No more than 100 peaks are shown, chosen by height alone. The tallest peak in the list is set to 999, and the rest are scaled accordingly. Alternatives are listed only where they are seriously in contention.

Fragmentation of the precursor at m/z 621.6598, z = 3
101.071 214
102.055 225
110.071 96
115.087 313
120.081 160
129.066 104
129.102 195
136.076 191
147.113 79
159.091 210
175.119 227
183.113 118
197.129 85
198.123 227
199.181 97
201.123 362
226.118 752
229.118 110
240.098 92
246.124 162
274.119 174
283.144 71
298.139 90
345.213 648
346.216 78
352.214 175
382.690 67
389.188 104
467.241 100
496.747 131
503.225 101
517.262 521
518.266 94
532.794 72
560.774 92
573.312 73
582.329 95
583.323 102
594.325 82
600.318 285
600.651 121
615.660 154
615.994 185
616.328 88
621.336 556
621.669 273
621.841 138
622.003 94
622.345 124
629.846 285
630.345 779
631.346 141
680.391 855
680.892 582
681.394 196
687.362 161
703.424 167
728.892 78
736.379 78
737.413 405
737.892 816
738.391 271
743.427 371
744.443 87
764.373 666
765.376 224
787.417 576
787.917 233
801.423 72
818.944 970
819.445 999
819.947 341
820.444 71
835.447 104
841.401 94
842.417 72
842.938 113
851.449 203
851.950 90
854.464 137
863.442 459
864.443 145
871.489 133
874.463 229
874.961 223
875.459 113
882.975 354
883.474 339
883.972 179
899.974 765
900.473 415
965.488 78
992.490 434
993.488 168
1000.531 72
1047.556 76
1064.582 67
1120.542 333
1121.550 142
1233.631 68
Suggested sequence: YFRPAEVEQLLGDPTK
Probability: 0.99
Mods: none | Calculated monoisotopic mass: 1861.9574 Da | Precursor mass error: +0.1 ppm | Backbone bonds with an ion: 9 of 15 | Protein: GDP-mannose 4,6-dehydratase (gmd, B2URI9) | Protein positions: 305-320 | Measured neutral mass: 1861.958 Da | Order not shown by the fragments: Y1-R3, P4-E6, G12-D13, P14-T15
Assignments: 101.071 -> immonium Q, 102.055 -> immonium E, 120.081 -> immonium F, 129.102 -> y1-H2O, 136.076 -> immonium Y, 147.113 -> y1, 283.144 -> a2, 298.139 -> internal PAE, 345.213 -> y3, 346.216 -> y3 M+1, 382.690 -> b6^2, 467.241 -> b3, 496.747 -> b8^2, 517.262 -> y5, 518.266 -> y5 M+1, 560.774 -> b9^2, 615.660 -> p-H2O^3, 615.994 -> p-H2O^3 M+1, 616.328 -> p-H2O^3 M+2, 630.345 -> y6, 631.346 -> y6 M+1, 736.379 -> a6, 743.427 -> y7, 764.373 -> b6, 765.376 -> b6 M+1, 835.447 -> a7, 854.464 -> y8-NH3, 863.442 -> b7, 864.443 -> b7 M+1, 871.489 -> y8, 992.490 -> b8, 993.488 -> b8 M+1, 1000.531 -> y9, 1120.542 -> b9, 1121.550 -> b9 M+1, 1233.631 -> b10

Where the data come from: Organism: Akkermansia muciniphila ATCC BAA-835. The study examines how the gut bacterium Akkermansia muciniphila MucT adapts at the proteome level to dietary proanthocyanidins, with attention to iron acquisition and xenosiderophore uptake. Cultures were grown in basal medium with cranberry PACs, grape skin PACs, urolithin A or a vehicle control, in triplicate, and harvested after 12 and 21 hours. Sample conditions: strain: MucT (ATCC BAA-835); material: cells; medium: basal medium; treatment: vehicle control; time: 21 h. enzyme=trypsin. Instrument: Orbitrap Exploris 480, HCD.